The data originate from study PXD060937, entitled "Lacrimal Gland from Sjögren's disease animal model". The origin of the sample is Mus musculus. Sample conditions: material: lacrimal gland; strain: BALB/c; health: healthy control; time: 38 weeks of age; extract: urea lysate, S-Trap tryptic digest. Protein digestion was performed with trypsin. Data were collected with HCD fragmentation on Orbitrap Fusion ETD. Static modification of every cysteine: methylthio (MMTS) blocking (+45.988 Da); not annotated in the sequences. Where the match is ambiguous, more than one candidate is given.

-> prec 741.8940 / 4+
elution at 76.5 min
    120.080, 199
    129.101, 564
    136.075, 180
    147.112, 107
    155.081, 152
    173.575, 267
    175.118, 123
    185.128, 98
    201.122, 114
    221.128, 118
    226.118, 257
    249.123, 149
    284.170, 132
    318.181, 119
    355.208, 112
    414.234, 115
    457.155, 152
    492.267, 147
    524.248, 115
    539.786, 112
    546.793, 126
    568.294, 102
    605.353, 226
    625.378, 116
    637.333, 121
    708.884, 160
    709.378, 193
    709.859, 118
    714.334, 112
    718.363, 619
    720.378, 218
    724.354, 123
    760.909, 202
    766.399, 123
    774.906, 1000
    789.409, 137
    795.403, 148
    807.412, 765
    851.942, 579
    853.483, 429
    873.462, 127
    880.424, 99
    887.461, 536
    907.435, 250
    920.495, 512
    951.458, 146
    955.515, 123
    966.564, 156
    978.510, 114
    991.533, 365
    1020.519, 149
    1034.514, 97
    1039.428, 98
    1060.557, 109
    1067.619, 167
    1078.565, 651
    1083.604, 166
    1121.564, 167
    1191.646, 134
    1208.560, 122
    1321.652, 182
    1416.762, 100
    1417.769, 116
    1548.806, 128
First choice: KVADALASAAGHLDDLPGALSALSDLHAHK (high, 99%)
PTMs: none; Precursor error: +0.1 ppm; Cleavages seen: 17 of 29; Protein match: Hemoglobin subunit alpha (Hba, P01942); Location: 62-91; Measured neutral mass: 2963.547 Da
Peak labels: 147.11 -> y1 | 284.17 -> y2 | 355.21 -> y3 | 492.27 -> y4 | 605.35 -> y5 | 720.38 -> y6 | 807.41 -> y7 | 920.50 -> y8 | 991.53 -> y9 | 1078.57 -> y10 | 539.79 -> y10 2+ | 1191.65 -> y11 | 1416.76 -> y14 | 708.88 -> y14 2+ | 414.23 -> b4 | 955.52 -> b11 | 546.79 -> b12 2+ | 718.36 -> b15 2+ | 1548.81 -> b16 | 774.91 -> b16 2+ | 851.94 -> b18 2+ | 568.29 -> b18 3+ | 887.46 -> b19 2+ | 129.10 -> y1-H2O | 1060.56 -> y10-H2O | 766.40 -> b16-NH3 2+ | 978.51 -> b21-H2O 2+ | 155.08 -> internal-PG | 185.13 -> internal-AL | 201.12 -> internal-LS | 226.12 -> internal-PGA | 1417.77 -> y14 13C